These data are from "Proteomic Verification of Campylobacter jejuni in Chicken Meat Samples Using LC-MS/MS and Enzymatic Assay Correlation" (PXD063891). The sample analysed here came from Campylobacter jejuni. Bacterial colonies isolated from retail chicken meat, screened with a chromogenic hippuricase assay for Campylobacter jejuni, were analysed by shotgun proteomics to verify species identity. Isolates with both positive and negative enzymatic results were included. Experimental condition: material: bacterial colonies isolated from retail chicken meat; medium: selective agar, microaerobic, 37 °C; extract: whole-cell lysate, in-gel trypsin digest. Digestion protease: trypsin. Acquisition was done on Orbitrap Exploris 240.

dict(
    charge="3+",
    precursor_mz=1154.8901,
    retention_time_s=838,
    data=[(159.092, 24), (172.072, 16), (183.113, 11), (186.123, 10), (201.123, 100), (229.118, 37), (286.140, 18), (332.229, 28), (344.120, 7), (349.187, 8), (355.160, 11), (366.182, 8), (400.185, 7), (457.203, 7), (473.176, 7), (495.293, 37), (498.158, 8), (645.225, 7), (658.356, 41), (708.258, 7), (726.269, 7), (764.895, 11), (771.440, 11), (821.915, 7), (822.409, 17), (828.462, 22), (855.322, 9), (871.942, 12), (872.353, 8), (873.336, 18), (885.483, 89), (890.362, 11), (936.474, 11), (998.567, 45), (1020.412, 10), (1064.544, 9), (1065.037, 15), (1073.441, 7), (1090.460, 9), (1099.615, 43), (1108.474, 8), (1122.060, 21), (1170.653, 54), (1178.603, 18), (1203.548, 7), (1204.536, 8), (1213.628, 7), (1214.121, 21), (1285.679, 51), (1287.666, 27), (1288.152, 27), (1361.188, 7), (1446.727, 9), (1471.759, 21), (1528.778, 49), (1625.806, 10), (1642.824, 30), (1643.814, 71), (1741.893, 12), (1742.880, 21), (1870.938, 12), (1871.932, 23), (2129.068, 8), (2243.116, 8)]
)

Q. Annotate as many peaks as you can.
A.
y3 +GKK: 332.229
y4 +Y: 495.293
y5 +Y: 658.356
y6 +L: 771.440
y7 +G: 828.462
y8 +G: 885.483
y9 +L: 998.567
y10 +T: 1099.615
y11 +A: 1170.653
y12 +D: 1285.679
y13 +W: 1471.759
y14 +G: 1528.778
y14²⁺: 764.895
y15 +N(deam): 1643.814
y15²⁺: 822.409
y16 +V: 1742.880
y16²⁺: 871.942
y17 +E: 1871.932
y17²⁺: 936.474
y20 +GSI: 2129.068
y20²⁺: 1065.037
y21 +N: 2243.116
y21²⁺: 1122.060
y22²⁺ +L: 1178.603
y23²⁺ +A: 1214.121
y24²⁺ +F: 1287.666
y25²⁺ +F: 1361.188
y27²⁺ +GN: 1446.727
b2 +DL: 229.118
b3 +G: 286.140
b4 +N: 400.185
b5 +G: 457.203
y15-H2O: 1625.806
b9-NH3: 872.353
b11-NH3: 1090.460
b12-NH3: 1203.548
a2: 201.123
internal-GN: 172.072
internal-GK: 186.123
internal-YGK: 349.187
internal-FFA: 366.182
W immonium: 159.092

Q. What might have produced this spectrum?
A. DLGNGNGNFFALNGSIEVN(deam)GWDATLGGLYYGKK (95%)

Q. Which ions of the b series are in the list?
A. b2, b3, b4 and b5.

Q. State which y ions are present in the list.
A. y3, y4, y5, y6, y7, y8, y9, y10, y11, y12, y13, y14, y15, y16, y17, y20, y21, y22, y23, y24, y25 and y27.